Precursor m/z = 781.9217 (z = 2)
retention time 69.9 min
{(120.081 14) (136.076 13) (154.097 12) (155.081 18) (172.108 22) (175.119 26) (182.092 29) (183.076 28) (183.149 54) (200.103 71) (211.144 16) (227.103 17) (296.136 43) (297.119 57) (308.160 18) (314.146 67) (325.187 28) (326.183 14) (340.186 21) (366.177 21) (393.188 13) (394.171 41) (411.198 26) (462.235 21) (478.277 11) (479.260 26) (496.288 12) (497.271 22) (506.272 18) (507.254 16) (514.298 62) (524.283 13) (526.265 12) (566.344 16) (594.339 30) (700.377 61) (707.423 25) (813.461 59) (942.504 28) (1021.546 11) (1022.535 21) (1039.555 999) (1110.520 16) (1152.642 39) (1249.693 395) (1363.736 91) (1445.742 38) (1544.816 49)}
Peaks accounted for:
y1 175.12
y4 514.30
y5 700.38
y6 813.46
y7 942.50
y8 1039.56
y9 1152.64
y10 1249.69
y11 1363.74
b2 200.10
b3 314.15
b4 411.20
b5 524.28
y4-H2O 496.29
y4-NH3 497.27
y8-H2O 1021.55
y8-NH3 1022.54
b2-H2O 182.09
b2-NH3 183.08
b3-H2O 296.14
b3-NH3 297.12
b4-H2O 393.19
b4-NH3 394.17
b5-H2O 506.27
b5-NH3 507.25
a2 172.11
internal PI-CO 183.15
internal PI 211.14
internal PE 227.10
internal NPI 325.19
internal IPE 340.19
internal PEIW 526.27
Possible peptides:
* QANPIPEIWPIER, 99%
Modifications: none; Chemical formula: C72H111N19O20; Intensity explained: 88%; Precursor neutral mass: 1561.829 Da; Order not shown by the fragments: Q1-A2, P10-E12

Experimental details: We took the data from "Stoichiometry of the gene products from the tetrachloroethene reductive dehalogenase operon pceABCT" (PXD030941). Digested with trypsin. Data were collected on Orbitrap Exploris 480.